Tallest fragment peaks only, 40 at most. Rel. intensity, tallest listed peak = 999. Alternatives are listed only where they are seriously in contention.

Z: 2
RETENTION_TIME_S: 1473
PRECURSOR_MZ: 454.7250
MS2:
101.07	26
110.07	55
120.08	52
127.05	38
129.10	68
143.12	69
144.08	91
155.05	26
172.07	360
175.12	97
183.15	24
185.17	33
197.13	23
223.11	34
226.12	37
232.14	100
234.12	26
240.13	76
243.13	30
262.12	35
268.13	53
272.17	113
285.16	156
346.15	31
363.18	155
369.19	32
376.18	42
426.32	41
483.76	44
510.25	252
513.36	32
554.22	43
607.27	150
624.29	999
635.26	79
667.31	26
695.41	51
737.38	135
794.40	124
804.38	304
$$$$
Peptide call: NGINFMGR (confidence 99%)
Elemental formula: C38H61N13O11S; Calculated mass: 907.4334 Da; Error: +2.2 ppm; Share of listed intensity explained: 69%; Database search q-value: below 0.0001; Protein match: 3-dehydroquinate synthase (Amuc_0671, B2UPX3); Location: 155-162; Neutral mass: 907.435 Da
Fragment assignments: 120.08 [F immonium] | 144.08 [a2] | 155.05 [b2-NH3] | 172.07 [b2] | 175.12 [y1] | 232.14 [y2] | 234.12 [int. NF-CO] | 262.12 [int. NF] | 268.13 [b3-NH3] | 285.16 [b3] | 346.15 [y3-NH3] | 363.18 [y3] | 369.19 [y6 2+] | 510.25 [y4] | 607.27 [y5-NH3] | 624.29 [y5] | 737.38 [y6] | 794.40 [y7]

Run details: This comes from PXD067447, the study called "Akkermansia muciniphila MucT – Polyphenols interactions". This sample is of Akkermansia muciniphila ATCC BAA-835 origin. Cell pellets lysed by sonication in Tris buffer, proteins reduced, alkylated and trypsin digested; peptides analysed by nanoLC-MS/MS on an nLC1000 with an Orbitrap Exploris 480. The sample: strain: MucT (ATCC BAA-835); material: cells; medium: basal medium; treatment: vehicle control; time: 21 h. Proteolysis was carried out with trypsin. Note that the data were acquired on Orbitrap Exploris 480 with HCD fragmentation.